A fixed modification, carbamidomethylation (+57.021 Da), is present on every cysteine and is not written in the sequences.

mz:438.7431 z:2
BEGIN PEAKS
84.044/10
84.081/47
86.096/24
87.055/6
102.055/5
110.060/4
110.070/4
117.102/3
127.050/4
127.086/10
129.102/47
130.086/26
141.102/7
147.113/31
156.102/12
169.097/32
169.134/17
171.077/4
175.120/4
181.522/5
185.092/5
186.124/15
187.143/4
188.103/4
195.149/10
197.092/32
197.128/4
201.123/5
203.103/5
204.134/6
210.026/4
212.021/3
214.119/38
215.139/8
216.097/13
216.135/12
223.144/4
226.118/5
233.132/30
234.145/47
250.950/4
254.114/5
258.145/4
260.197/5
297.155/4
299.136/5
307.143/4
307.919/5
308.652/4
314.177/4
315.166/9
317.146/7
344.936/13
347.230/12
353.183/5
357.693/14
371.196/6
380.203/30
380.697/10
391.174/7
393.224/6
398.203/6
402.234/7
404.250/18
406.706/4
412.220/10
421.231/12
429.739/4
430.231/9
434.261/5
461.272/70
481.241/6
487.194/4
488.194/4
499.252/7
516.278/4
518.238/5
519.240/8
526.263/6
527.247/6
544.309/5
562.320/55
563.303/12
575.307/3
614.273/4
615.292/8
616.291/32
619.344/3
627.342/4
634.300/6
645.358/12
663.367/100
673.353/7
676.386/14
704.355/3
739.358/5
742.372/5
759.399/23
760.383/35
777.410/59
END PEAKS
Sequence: VNTTGGLSK, secure
Elemental formula: C36H65N11O14
Calculated mass: 875.4712 Da
Error: +0.5 ppm
Protein: Long chain acyl-CoA synthetase 9 (KIW84_061175, A0A9D5A3T3)
Position in protein: 366-374
Species: Pisum sativum
Precursor neutral mass: 875.472 Da
Order not fixed by the main ion series: none
Annotated peaks: imm. K-NH3 84.081, imm. L/I 86.096, imm. N 87.055, y1-H2O 129.102, y1-NH3 130.086, y1 147.113, int(TT-H2O) 185.092, a2 186.124, int(NT-CO) 188.103, b2-NH3 197.092, int(LS) 201.123, int(TT) 203.103, b2 214.119, int(NT) 216.097, y2-H2O 216.135, y2 234.145, int(GLS) 258.145, b3-H2O 297.155, int(NTT-H2O) 299.136, b3 315.166, int(NTT) 317.146, y3 347.230, y8-H2O++ 380.203, y8-NH3++ 380.697, b4-H2O 398.203, y4 404.250, precursor-H2O++ 429.739, precursor-NH3++ 430.231, y5 461.272, y6-H2O 544.309, y6 562.320, y7-H2O 645.358, y7 663.367, y8-H2O 759.399, y8-NH3 760.383, y8 777.410

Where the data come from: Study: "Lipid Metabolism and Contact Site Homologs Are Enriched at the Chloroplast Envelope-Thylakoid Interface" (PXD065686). Sampled organism(s): Lathyrus oleraceus. Sample conditions: material: chloroplast membrane fraction; extract: sucrose gradient membrane fraction, in-gel tryptic digest. The enzyme used for digestion was trypsin. Note that the instrument was Orbitrap Eclipse.